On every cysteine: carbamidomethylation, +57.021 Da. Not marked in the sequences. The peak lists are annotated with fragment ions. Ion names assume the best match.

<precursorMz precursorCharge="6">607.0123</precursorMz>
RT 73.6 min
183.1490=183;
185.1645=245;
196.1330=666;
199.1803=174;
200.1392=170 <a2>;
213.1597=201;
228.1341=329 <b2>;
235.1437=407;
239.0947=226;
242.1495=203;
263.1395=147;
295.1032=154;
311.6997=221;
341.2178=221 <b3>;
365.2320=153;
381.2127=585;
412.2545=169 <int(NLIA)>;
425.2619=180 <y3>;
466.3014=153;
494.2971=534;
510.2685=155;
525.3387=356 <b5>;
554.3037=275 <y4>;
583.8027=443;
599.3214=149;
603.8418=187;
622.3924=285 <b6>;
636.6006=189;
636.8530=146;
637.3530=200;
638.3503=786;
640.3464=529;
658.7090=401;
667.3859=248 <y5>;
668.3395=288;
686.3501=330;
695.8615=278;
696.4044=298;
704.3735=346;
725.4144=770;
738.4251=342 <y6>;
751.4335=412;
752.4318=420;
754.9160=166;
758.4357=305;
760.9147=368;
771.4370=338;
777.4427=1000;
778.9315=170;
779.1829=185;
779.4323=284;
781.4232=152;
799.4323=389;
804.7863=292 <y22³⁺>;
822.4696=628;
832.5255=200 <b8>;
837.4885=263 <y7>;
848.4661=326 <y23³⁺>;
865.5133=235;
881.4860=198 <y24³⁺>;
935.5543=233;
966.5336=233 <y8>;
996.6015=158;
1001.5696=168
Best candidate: INLIAPPLYVMTTSTTKKTDGLKALEVAIEHIR
Certainty: probable
Other contenders: none
Modifications: none
Theoretical neutral mass: 3636.0324 Da
Error: -0.6 ppm
Matched intensity: 21%
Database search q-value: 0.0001
Organism: Drosophila melanogaster
Observed mass: 3636.030 Da
Order not shown by the fragments: I1-N2, I4-A5, P7-L8, T12-L25, H31-R33
Further peaks fit a co-eluting peptide: VLTAAGGLSLLALGVYTAK/3 at m/z 606.70, with 213.1597 [b2]; 638.3503 [y6]; 751.4335 [y7]; 822.4696 [y8]; 935.5543 [y9]; 996.6015 [b11]

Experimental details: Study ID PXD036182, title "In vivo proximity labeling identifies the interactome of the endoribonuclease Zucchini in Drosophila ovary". The sample originates from Drosophila melanogaster. Conditions of this sample: material: ovary; genotype: transgenic Zucchini-TurboID; treatment: bait: Zucchini-TurboID; extract: streptavidin-enriched biotinylated peptides. Cleavage enzyme: trypsin. Acquired on Orbitrap Eclipse with HCD.